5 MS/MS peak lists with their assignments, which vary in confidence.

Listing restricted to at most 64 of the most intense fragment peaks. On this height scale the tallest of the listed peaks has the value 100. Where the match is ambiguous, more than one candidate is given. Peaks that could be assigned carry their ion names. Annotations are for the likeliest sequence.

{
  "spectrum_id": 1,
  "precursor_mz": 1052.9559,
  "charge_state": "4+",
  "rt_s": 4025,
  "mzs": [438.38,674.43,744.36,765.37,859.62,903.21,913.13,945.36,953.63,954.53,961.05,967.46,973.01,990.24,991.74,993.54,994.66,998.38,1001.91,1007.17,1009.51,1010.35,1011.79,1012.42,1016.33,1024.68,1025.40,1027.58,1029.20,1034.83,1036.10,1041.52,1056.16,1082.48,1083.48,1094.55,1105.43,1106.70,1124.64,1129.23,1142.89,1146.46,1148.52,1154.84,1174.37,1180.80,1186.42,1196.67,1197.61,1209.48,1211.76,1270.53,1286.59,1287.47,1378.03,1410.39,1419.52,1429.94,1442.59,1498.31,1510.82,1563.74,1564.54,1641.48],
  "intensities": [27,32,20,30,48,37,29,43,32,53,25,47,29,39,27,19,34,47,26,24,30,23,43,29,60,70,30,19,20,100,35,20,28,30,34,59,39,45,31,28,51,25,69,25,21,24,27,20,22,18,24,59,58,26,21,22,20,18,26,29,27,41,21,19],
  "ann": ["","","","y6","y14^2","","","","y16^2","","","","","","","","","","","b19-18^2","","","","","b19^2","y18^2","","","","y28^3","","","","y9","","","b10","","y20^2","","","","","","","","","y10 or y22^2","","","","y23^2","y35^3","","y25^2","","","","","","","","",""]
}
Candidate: ADYPEGDGNWANYNTFGSAEAATSDDYKNPGYYDIQAR selected as M+2
Conf.: 55%
Other candidates: ADYPEGDGNWANYN[+0.9840]TFGSAEAATSDDYKNPGYYDIQAR selected as M+1 [15%]; ADYPEGDGNWAN[+0.9840]YNTFGSAEAATSDDYKNPGYYDIQAR selected as M+1 [10%]; ADYPEGDGNWANYNTFGSAEAATSDDYKN[+0.9840]PGYYDIQAR selected as M+1 [5%]; none of these [15%]
Deamidation and a 13C precursor both add about 1 Da.

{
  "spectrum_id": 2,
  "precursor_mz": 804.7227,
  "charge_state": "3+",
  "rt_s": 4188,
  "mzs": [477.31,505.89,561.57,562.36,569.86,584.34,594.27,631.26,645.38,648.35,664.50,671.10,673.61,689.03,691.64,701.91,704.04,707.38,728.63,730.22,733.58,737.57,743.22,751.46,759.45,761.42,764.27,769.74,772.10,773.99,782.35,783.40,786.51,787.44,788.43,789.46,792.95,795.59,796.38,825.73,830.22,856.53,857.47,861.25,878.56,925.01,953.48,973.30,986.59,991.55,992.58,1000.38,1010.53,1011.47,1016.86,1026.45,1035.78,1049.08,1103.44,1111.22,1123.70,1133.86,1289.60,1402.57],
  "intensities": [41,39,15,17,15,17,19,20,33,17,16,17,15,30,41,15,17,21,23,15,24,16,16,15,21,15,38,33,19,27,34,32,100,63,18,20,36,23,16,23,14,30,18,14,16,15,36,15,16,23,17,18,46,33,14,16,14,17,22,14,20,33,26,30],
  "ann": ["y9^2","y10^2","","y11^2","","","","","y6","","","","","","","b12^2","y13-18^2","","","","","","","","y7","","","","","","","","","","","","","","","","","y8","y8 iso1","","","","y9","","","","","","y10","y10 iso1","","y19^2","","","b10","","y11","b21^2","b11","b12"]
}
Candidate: NFVNGQDVNDWIGPPNNN[+0.9840]GVIK
Conf.: 65%
Other candidates: NFVNGQDVNDWIGPPNN[+0.9840]NGVIK [10%]; NFVNGQDVNDWIGPPN[+0.9840]NNGVIK [10%]; none of these [15%]
Localization is not certain.

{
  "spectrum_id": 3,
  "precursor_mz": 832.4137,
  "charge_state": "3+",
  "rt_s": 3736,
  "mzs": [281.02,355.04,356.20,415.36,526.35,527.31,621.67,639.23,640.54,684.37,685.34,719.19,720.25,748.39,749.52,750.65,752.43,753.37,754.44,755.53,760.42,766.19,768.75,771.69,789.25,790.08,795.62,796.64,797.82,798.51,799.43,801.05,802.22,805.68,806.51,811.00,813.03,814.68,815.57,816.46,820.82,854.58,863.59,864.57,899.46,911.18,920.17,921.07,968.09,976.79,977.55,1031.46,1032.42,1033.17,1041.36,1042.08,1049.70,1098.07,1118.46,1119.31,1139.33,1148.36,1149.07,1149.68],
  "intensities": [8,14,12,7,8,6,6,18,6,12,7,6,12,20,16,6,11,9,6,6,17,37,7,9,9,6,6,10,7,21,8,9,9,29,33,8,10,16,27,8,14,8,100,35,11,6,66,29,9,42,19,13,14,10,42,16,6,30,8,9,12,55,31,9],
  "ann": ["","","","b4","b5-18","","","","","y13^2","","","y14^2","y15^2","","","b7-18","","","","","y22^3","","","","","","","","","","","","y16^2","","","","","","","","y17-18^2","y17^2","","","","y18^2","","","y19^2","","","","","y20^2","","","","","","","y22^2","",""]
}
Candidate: TVTLELLDN[+0.9840]GAGADATKNDGIYSR
Conf.: 85%
Other candidates: none of these [15%]
Monoisotopic mass: 2494.2187 Da | Precursor mass error: +0.2 ppm | Intensity explained: 42%

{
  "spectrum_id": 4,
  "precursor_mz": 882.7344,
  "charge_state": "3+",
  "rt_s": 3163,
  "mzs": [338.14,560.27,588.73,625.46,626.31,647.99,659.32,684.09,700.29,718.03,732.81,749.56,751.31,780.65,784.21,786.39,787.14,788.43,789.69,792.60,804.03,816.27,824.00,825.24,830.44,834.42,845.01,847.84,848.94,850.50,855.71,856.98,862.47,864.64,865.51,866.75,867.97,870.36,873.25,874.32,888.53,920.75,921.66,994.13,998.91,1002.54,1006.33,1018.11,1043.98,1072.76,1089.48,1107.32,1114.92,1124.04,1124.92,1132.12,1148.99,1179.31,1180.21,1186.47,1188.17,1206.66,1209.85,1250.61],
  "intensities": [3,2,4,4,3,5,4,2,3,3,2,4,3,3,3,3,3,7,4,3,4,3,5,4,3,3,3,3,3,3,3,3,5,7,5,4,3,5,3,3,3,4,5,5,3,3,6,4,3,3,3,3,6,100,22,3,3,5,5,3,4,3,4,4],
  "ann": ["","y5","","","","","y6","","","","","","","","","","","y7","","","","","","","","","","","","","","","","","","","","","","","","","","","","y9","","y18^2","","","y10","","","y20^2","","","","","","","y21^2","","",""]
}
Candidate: GTLQPDNTHSDEFDSDVEVGDLQK
Conf.: 85%
Other candidates: none of these [15%]
Monoisotopic mass: 2645.1729 Da | Precursor mass error: +3.2 ppm | Intensity explained: 37%

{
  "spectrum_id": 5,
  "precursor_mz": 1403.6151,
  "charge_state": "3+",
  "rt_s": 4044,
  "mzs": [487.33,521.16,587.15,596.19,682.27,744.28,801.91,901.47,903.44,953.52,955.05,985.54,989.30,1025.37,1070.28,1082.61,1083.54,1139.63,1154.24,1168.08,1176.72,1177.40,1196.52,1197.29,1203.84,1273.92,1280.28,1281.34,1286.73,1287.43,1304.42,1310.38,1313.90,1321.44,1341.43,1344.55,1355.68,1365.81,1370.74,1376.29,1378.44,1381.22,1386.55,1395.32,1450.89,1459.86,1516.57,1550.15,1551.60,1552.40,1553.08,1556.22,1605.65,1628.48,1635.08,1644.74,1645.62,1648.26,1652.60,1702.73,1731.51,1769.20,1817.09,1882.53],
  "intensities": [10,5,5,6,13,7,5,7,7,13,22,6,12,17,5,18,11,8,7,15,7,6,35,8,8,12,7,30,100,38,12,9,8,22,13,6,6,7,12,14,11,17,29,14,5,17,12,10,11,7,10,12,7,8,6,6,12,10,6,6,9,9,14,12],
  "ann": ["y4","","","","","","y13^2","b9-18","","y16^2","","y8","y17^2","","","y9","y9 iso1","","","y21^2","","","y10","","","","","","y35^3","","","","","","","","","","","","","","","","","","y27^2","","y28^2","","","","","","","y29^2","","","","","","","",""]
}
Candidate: ADYPEGDGNWANYNTFGSAEAATSDDYKNPGYYDIQAR selected as M+2
Conf.: 30%
Other candidates: ADYPEGDGNWANYN[+0.9840]TFGSAEAATSDDYKNPGYYDIQAR selected as M+1 [25%]; ADYPEGDGN[+0.9840]WANYNTFGSAEAATSDDYKNPGYYDIQAR selected as M+1 [20%]; ADYPEGDGNWAN[+0.9840]YNTFGSAEAATSDDYKNPGYYDIQAR selected as M+1 [10%]; none of these [15%]
Deamidation and a 13C precursor both add about 1 Da.

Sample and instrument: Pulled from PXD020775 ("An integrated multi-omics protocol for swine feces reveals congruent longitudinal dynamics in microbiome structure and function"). Sample: Sus scrofa domesticus. Digestion enzyme: trypsin. How were the spectra acquired? On LTQ Orbitrap Velos, using CID. Low-resolution MS/MS; allow 0.5 m/z on fragment masses.